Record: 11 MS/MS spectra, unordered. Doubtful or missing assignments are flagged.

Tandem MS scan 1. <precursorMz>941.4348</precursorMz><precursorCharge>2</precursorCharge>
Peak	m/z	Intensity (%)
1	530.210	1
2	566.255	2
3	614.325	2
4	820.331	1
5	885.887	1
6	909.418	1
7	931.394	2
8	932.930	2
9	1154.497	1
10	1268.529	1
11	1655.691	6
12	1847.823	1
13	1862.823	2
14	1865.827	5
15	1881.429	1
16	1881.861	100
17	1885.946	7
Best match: LLWNSNSDDGK[hydroxyisobutyryl]DFER, 40%
Observed mass: 1880.855 Da
Fragment annotation: y4 at 566.26 | b5 at 614.33 | precursor-NH3^2+ at 932.93 | y9 at 1154.50 | y10 at 1268.53 | y13 at 1655.69 | precursor at 1881.86

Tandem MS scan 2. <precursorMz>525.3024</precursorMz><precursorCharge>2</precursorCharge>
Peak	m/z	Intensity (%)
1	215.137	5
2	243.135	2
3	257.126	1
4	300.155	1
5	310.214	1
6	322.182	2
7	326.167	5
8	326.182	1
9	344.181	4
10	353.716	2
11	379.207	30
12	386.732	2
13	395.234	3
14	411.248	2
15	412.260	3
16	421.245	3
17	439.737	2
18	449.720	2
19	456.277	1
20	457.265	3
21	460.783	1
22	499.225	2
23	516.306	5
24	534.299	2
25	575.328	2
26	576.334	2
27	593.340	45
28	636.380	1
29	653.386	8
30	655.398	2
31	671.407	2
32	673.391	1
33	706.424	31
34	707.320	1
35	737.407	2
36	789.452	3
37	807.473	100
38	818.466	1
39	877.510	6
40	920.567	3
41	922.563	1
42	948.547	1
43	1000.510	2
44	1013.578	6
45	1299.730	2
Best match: EITLK[hydroxyisobutyryl]GFR, 90%
Elemental formula: C48H80N12O14 | Calculated monoisotopic mass: 1048.5917 Da | Observed mass: 1048.590 Da | Residues whose order the peaks leave open: G6-R8
Fragment annotation: a2 at 215.14 | b2 at 243.14 | b3-H2O at 326.17 | b3 at 344.18 | y5^2+ at 353.72 | y3 at 379.21 | y6-H2O^2+ at 395.23 | b4 at 457.27 | y7^2+ at 460.78 | y4-H2O at 575.33 | y4 at 593.34 | b5-H2O at 653.39 | y5 at 706.42 | y6 at 807.47

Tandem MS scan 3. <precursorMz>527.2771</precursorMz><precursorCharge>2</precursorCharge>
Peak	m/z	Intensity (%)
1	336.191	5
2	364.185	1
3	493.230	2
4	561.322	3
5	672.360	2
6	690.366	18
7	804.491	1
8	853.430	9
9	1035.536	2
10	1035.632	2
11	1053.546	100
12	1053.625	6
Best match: K[Lactyl]YEATLEK, 40%
Observed mass: 1052.540 Da
Fragment annotation: a2 at 336.19 | b2 at 364.19 | b3 at 493.23 | y5 at 561.32 | y6-H2O at 672.36 | y6 at 690.37 | y7 at 853.43 | precursor at 1053.55

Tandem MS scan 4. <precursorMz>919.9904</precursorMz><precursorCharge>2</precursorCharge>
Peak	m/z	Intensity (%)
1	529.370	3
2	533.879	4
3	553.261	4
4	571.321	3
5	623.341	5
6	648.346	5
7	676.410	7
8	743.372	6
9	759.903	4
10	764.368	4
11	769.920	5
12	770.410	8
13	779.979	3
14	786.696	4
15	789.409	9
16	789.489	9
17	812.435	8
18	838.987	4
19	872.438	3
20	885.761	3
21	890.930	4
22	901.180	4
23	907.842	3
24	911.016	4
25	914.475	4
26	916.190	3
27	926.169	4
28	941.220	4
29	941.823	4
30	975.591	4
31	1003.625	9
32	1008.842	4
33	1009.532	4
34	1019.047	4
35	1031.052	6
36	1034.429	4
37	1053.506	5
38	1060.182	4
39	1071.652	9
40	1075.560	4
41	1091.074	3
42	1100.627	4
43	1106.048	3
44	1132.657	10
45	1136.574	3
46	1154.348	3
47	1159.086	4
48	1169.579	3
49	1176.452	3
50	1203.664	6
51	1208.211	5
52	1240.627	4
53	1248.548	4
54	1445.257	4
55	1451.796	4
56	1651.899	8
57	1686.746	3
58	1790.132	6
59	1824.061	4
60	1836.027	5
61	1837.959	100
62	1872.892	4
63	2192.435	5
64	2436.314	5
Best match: GELSGDFEK[hydroxyisobutyryl]LM[Oxidation]LAVVK selected as M+1, 40%
Observed mass: 1837.966 Da (M+1 peak)
Fragment annotation: y5 at 529.37 | y6 at 676.41 | y13^2+ at 769.92 | y7 at 789.49 | y8 at 1003.63 | y9 at 1132.66 | y12 at 1451.80 | y14 at 1651.90 | precursor at 1837.96

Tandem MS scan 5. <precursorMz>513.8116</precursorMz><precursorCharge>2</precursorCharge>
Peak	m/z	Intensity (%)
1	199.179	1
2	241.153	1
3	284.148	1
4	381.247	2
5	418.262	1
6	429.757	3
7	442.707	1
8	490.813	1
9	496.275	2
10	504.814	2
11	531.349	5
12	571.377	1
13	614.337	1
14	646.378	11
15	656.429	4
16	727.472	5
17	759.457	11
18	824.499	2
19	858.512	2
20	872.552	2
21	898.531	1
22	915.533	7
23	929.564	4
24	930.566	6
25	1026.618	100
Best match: PGLLDLK[hydroxyisobutyryl]GK, 80%; alternatively PGLLDLKGK[hydroxyisobutyryl], 10%
These differ only in where the modification sits.
Observed mass: 1025.609 Da
Fragment annotation for the leading candidate: b4 at 381.25 | y3 at 418.26 | b5 at 496.28 | precursor-H2O^2+ at 504.81 | y4 at 531.35 | y5 at 646.38 | y6 at 759.46 | y7 at 872.55 | y8 at 929.56 | precursor at 1026.62

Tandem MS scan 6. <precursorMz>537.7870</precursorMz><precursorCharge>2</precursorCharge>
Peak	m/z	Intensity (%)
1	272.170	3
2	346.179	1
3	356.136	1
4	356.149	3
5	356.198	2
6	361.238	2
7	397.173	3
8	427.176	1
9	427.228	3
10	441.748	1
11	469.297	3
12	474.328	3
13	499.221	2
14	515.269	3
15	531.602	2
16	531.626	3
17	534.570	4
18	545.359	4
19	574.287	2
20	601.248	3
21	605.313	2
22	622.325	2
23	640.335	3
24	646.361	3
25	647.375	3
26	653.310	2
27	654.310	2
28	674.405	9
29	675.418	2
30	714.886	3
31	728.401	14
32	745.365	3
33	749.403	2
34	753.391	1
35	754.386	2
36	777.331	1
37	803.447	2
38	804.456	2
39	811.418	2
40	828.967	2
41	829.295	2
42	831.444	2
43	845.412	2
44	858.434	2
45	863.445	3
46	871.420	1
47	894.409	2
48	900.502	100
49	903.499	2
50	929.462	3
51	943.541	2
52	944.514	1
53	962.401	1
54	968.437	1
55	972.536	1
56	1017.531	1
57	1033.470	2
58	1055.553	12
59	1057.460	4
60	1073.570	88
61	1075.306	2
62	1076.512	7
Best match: SSPEEALK[hydroxyisobutyryl]K, 60%; alternatively SSPEEALKK[hydroxyisobutyryl], 30%
These differ only in where the modification sits.
Observed mass: 1073.559 Da
Fragment annotation for the leading candidate: y2 at 361.24 | y7-H2O^2+ at 441.75 | y3 at 474.33 | y4 at 545.36 | b6 at 601.25 | y5 at 674.41 | y6 at 803.45 | y7 at 900.50

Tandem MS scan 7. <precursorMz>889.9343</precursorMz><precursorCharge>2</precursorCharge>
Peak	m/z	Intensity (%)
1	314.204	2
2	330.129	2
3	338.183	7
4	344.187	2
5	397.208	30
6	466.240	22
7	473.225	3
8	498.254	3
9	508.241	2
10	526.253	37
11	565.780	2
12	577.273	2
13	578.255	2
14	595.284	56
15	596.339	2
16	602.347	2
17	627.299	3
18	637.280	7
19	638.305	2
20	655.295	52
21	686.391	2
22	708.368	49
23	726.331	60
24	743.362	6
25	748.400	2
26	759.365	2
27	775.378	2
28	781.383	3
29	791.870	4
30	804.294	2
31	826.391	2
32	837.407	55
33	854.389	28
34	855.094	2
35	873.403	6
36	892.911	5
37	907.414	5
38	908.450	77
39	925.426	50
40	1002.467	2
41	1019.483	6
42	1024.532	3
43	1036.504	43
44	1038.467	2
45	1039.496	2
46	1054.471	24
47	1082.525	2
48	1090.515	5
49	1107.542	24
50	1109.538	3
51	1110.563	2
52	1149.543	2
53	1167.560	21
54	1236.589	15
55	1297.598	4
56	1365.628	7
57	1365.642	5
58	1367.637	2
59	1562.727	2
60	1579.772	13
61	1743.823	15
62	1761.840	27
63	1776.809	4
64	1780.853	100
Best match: QAK[hydroxyisobutyryl]EEAQAEIEQYR, 90%
Elemental formula: C75H119N21O29 | Calculated monoisotopic mass: 1777.8483 Da | Observed mass: 1777.854 Da | Residues whose order the peaks leave open: Q1-A2, Y13-R14
Fragment annotation: int(EEA) at 330.13 | y2 at 338.18 | b3-NH3 at 397.21 | y3 at 466.24 | int(K[hydroxyisobutyryl]EE) at 473.23 | b4-NH3 at 526.25 | y4-H2O at 577.27 | y4-NH3 at 578.26 | y4 at 595.28 | b5-NH3 at 655.30 | y5 at 708.37 | b6-NH3 at 726.33 | b6 at 743.36 | y12-H2O^2+ at 781.38 | y6 at 837.41 | b7-NH3 at 854.39 | y7 at 908.45 | b8-NH3 at 925.43 | y8-NH3 at 1019.48 | y8 at 1036.50 | b9-NH3 at 1054.47 | y9-NH3 at 1090.52 | y9 at 1107.54 | b10-NH3 at 1167.56 | y10 at 1236.59 | y11 at 1365.63 | y12-NH3 at 1562.73 | y12 at 1579.77

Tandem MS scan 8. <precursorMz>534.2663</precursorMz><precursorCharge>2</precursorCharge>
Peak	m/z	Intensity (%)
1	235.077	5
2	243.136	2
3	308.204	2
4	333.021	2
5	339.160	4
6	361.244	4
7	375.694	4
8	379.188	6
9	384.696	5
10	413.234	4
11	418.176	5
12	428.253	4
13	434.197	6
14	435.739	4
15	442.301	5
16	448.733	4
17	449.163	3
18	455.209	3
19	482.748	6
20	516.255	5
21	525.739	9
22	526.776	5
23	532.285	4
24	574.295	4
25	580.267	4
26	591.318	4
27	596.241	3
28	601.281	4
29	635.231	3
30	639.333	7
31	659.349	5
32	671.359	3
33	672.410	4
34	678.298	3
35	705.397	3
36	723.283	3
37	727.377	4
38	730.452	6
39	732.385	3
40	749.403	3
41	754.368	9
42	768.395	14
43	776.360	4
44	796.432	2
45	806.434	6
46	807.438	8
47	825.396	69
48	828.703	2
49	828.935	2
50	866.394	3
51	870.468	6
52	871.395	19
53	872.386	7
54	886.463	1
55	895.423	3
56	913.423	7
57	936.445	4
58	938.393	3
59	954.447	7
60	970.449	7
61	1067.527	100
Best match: LEADYDK[hydroxyisobutyryl]K, 80%; alternatively LEADYDKK[hydroxyisobutyryl], 10%
These differ only in where the modification sits.
Observed mass: 1066.518 Da
Fragment annotation for the leading candidate: b2 at 243.14 | y2 at 361.24 | y4 at 639.33 | y5 at 754.37 | y6 at 825.40 | y7-H2O at 936.45 | y7 at 954.45 | precursor at 1067.53

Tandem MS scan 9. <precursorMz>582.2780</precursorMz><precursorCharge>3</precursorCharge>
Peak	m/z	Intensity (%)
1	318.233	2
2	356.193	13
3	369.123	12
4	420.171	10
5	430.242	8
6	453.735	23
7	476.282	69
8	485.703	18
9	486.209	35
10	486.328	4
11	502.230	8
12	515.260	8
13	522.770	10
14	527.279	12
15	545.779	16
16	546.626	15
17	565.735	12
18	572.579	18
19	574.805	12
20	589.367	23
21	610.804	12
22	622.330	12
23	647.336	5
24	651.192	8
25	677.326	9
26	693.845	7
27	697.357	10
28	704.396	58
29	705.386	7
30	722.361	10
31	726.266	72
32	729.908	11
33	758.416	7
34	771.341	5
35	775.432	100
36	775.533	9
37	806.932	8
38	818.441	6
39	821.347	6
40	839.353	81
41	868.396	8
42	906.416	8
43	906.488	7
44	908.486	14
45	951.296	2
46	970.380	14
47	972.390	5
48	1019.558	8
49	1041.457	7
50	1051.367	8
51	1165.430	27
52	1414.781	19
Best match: HSEQDELMADISK[hydroxyisobutyryl]R, 90%
Elemental formula: C71H117N21O28S | Calculated monoisotopic mass: 1743.8098 Da | Observed mass: 1743.812 Da | Residues whose order the peaks leave open: H1-D5, S12-R14
Fragment annotation: y7^2+ at 453.74 | y3 at 476.28 | b8^2+ at 485.70 | y9^2+ at 574.81 | y4 at 589.37 | y5 at 704.40 | b6 at 726.27 | y6-NH3 at 758.42 | y6 at 775.43 | b7-H2O at 821.35 | b7 at 839.35 | y7 at 906.49 | b8 at 970.38 | y8 at 1019.56

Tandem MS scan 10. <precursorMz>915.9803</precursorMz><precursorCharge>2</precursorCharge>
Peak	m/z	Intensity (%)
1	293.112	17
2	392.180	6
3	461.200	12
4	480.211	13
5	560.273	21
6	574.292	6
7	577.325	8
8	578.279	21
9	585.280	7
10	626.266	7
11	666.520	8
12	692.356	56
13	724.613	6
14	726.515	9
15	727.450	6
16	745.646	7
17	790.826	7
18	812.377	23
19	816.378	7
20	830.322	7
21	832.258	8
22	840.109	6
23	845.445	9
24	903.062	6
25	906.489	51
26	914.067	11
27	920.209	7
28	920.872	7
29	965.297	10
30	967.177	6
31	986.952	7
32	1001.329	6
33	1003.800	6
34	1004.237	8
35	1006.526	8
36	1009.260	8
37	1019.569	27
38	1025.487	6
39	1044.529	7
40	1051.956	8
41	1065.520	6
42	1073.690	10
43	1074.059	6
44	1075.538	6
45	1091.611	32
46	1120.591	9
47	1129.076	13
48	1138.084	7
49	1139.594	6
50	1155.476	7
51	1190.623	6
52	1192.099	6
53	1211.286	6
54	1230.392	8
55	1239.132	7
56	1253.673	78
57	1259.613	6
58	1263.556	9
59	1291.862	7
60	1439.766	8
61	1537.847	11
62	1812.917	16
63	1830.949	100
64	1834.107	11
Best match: YEVSVYALK[hydroxyisobutyryl]DTLTSR, 90%
Elemental formula: C82H131N19O28 | Calculated monoisotopic mass: 1829.9411 Da | Observed mass: 1829.946 Da | Residues whose order the peaks leave open: Y1-E2, S4-V5, Y6-A7, T11-R15
Fragment annotation: b2 at 293.11 | b3 at 392.18 | b4-H2O at 461.20 | b5-H2O at 560.27 | y5 at 577.33 | b5 at 578.28 | y6 at 692.36 | b7 at 812.38 | y7 at 906.49 | y8 at 1019.57 | b9 at 1139.59 | y10 at 1253.67 | y12 at 1439.77 | precursor at 1830.95

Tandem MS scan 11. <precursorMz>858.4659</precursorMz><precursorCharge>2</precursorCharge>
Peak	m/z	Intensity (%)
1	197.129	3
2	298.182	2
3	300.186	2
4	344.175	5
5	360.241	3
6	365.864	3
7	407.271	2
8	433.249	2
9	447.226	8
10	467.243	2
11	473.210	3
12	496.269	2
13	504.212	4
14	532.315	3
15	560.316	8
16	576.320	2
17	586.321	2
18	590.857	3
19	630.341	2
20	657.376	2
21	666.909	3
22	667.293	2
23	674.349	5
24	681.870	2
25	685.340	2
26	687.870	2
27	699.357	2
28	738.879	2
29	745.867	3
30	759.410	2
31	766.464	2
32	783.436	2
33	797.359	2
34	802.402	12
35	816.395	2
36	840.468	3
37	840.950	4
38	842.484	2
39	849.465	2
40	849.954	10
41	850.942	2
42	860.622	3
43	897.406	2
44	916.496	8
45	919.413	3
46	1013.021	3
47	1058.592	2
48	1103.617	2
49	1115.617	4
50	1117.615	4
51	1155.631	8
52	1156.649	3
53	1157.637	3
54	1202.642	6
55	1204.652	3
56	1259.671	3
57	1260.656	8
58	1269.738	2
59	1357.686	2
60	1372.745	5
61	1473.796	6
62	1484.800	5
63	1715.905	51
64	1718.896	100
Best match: ELTIGSK[Lactyl]LQDAEIAR, 90%
Elemental formula: C73H126N20O27 | Calculated monoisotopic mass: 1714.9101 Da | Observed mass: 1714.917 Da | Residues whose order the peaks leave open: E1-L2, K7-L8, D10-E12, I13-R15
Fragment annotation: y11^2+ at 630.34 | y6 at 674.35 | b7-H2O at 783.44 | y7 at 802.40 | precursor-H2O^2+ at 849.47 | precursor-NH3^2+ at 849.95 | y9 at 1115.62 | y10 at 1202.64 | y11 at 1259.67 | b12 at 1357.69 | y12 at 1372.75 | y13 at 1473.80

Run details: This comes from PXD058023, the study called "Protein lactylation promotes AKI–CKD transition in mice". The sample analysed here came from Mus musculus. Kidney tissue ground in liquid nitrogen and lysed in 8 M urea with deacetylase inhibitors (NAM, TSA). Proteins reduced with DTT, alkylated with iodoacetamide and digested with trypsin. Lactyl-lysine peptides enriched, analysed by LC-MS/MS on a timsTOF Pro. Proteins were proteolysed with trypsin. The mass spectrometer used for acquisition was timsTOF Pro. Fragment peaks have been charge-reduced to 1+ wherever their charge could be determined.